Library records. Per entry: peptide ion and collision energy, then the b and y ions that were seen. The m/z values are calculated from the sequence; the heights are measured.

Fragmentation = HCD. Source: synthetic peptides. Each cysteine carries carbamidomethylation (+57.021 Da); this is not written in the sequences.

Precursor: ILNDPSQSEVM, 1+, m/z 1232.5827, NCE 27
227.175 (10)[b2] 456.245 (20)[b4] 553.298 (6)[b5] 593.260 (9)[y5] 640.330 (13)[b6]
768.389 (45)[b7] 777.345 (100)[y7] 855.421 (27)[b8] 892.372 (12)[y8] 984.463 (48)[b9]
1006.415 (8)[y9] 1083.532 (40)[b10]

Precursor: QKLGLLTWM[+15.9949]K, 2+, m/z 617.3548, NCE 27
147.113 (23)[y1] 257.161 (11)[b2] 294.148 (25)[y2] 370.245 (34)[b3] 427.266 (2)[b4]
480.228 (27)[y3] 540.350 (2)[b5] 544.302 (8)[b9(2+)] 553.326 (23)[y9(2+)] 581.275 (51)[y4]
653.434 (4)[b6] 694.359 (53)[y5] 754.482 (8)[b7] 807.443 (14)[y6] 864.465 (80)[y7]
940.561 (4)[b8] 977.549 (100)[y8] 1087.597 (4)[b9]

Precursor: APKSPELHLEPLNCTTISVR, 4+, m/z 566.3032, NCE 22
175.119 (3)[y1] 237.655 (5)[y4(2+)] 274.187 (4)[y2] 288.179 (11)[y5(2+)] 297.192 (1)[b3]
325.187 (3)[b9(3+)] 338.703 (6)[y6(2+)] 361.219 (41)[y3] 400.552 (4)[b11(3+)] 418.718 (11)[y7(2+)]
430.735 (2)[b8(2+)] 438.247 (2)[b12(3+)] 474.303 (55)[y4] 475.740 (6)[y8(2+)] 476.261 (20)[b13(3+)]
487.277 (2)[b9(2+)] 529.605 (18)[b14(3+)] 551.798 (21)[b10(2+)] 563.287 (3)[b15(3+)] 575.351 (100)[y5]
600.325 (17)[b11(2+)] 610.320 (4)[b6] 656.867 (44)[b12(2+)] 676.399 (32)[y6] 713.888 (45)[b13(2+)]
793.903 (13)[b14(2+)] 836.429 (11)[y7] 844.427 (6)[b15(2+)] 894.951 (4)[b16(2+)]

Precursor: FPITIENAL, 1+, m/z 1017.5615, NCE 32
203.139 (4)[y2] 245.128 (61)[b2] 317.182 (7)[y3] 358.213 (35)[b3] 446.225 (9)[y4]
459.260 (100)[b4] 559.309 (4)[y5] 572.344 (29)[b5] 660.356 (4)[y6] 701.387 (45)[b6]
815.430 (22)[b7] 870.493 (5)[y8] 886.467 (23)[b8]

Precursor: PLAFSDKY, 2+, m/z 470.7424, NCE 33
182.081 (27)[y1] 211.144 (93)[b2] 282.181 (54)[b3] 310.176 (53)[y2] 425.203 (20)[y3]
429.250 (12)[b4] 512.235 (43)[y4] 631.309 (15)[b6] 659.304 (40)[y5] 730.341 (100)[y6]
759.404 (4)[b7] 843.425 (55)[y7]

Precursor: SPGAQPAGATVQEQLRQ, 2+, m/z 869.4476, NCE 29
185.092 (6)[b2] 242.114 (13)[b3] 303.178 (5)[y2] 313.151 (23)[b4] 416.262 (3)[y3]
441.209 (43)[b5] 538.262 (1)[b6] 544.320 (5)[y4] 609.299 (4)[b7] 649.347 (15)[y12(2+)]
666.321 (1)[b8] 673.363 (5)[y5] 713.376 (2)[y13(2+)] 737.358 (2)[b9] 796.413 (2)[b16(2+)]
801.421 (8)[y6] 825.932 (6)[y16(2+)] 900.490 (5)[y7] 1001.537 (9)[y8] 1072.575 (4)[y9]
1129.596 (13)[y10] 1200.633 (7)[y11] 1297.686 (100)[y12] 1425.745 (6)[y13] 1496.782 (1)[y14]
1553.803 (4)[y15]

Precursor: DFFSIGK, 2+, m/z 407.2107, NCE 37
147.113 (17)[y1] 204.134 (100)[y2] 263.103 (8)[b2] 317.218 (29)[y3] 404.250 (32)[y4]
551.319 (20)[y5] 698.387 (2)[y6]